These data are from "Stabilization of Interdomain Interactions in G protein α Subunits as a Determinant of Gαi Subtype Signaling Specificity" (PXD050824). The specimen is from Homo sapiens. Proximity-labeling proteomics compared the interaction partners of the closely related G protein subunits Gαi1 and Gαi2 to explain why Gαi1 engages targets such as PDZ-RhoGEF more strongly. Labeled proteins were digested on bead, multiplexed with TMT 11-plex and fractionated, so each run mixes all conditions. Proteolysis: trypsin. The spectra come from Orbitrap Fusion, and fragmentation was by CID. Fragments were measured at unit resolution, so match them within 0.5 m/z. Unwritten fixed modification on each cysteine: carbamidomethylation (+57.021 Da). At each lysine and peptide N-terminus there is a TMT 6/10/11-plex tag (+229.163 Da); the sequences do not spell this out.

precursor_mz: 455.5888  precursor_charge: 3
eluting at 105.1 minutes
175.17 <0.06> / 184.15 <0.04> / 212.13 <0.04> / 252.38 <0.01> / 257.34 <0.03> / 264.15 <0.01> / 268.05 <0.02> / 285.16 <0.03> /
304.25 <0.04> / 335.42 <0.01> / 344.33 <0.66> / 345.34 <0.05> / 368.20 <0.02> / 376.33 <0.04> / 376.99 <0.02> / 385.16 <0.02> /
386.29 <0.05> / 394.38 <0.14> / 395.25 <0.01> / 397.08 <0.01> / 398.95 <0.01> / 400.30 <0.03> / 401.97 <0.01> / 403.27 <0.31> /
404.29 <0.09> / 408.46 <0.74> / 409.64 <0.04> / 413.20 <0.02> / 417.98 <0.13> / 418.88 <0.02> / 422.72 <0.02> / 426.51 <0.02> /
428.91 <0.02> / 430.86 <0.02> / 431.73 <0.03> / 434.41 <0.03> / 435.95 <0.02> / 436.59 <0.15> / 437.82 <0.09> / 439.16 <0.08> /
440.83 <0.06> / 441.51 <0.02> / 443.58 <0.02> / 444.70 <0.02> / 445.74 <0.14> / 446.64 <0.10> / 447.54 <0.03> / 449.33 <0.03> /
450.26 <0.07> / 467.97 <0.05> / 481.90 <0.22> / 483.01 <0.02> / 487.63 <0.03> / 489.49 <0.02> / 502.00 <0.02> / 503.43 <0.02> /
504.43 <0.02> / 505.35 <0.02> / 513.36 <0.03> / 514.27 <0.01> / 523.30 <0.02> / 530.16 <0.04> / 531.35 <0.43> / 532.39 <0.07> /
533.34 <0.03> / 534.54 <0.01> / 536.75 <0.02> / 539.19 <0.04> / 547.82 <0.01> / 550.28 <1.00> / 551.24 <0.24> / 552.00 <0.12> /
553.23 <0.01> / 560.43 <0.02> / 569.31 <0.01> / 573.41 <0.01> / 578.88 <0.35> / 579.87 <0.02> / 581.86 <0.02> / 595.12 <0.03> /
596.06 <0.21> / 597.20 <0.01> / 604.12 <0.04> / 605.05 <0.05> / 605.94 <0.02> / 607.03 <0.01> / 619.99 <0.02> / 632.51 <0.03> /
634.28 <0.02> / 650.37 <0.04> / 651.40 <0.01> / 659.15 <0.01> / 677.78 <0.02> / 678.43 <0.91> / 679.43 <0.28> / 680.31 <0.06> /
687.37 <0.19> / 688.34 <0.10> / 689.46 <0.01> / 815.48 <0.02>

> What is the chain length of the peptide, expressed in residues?
Peptide length = 9 residues.

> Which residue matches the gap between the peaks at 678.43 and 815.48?
For a gap of 137.05, the match is histidine (H), with residue mass 137.06.

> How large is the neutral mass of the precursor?
By the relation M = (m/z − 1.00728) × 3, M is 1363.745 Da.

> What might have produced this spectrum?
* STLFHFVER [confident, 99%]

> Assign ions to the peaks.
550.28: y4
678.43: b4
408.46: b5²⁺
344.33: y5²⁺
531.35: b3 or b7²⁺
403.27: y3
679.43: b4+i
551.24: y4+i
481.90: b6²⁺
596.06: b8²⁺
687.37: y5
417.98: y6²⁺
688.34: y5+i
404.29: y3+i
175.17: y1
304.25: y2
400.30: b2-H2O
513.36: b3-H2O
503.43: a3
815.48: b5
514.27: b3-H2O+i

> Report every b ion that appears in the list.
b4, b5, b6 and b8.

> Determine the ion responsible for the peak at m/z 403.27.
The signal at m/z 403.27 is annotated y3: the last 3 residues (VER), charge 1+.